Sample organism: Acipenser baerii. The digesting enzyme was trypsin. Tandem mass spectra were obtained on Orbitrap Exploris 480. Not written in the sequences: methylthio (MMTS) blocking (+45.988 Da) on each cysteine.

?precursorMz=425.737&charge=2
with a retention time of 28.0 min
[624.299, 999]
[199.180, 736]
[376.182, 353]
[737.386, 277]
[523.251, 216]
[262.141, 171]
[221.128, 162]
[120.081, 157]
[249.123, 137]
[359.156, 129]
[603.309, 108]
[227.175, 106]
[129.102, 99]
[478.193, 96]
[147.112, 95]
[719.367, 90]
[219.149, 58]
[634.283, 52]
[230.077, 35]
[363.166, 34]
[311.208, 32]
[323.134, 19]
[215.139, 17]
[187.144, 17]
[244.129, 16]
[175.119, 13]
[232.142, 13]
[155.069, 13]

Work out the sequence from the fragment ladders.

Given a precursor m/z of 425.737 and a charge of 2+, the neutral mass equals 849.459 Da.

Reading from the C-terminal end, the y series starts at water plus a proton (19.018):
y1 147.112: +128.094 = K
y2 262.141: +115.029 = D
y3 376.182: +114.041 = N
y4 523.251: +147.069 = F
y5 624.299: +101.048 = T
y6 737.386: +113.087 = L/I
Delta (MH+ - last y): 113.08 = L/I

Record: peptide IITFNDK, matched; mass 849.460 Da, calculated. Telling L from I takes more than these masses.

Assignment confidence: secure, 99%
Fragment annotation: y1+ +K at 147.112, y2+ +D at 262.141, y3+ +N at 376.182, y4+ +F at 523.251, y5+ +T at 624.299, y6+ +I at 737.386, b2+ +II at 227.175, y1-H2O+ at 129.102, y2-H2O+ at 244.129, y3-NH3+ at 359.156, y6-H2O+ at 719.367, a2+ at 199.180, int. IT-CO at 187.144, int. IT at 215.139, int. TF-CO at 221.128, int. ND at 230.077, int. TF at 249.123, int. TFN at 363.166, int. TFND at 478.193, immonium F at 120.081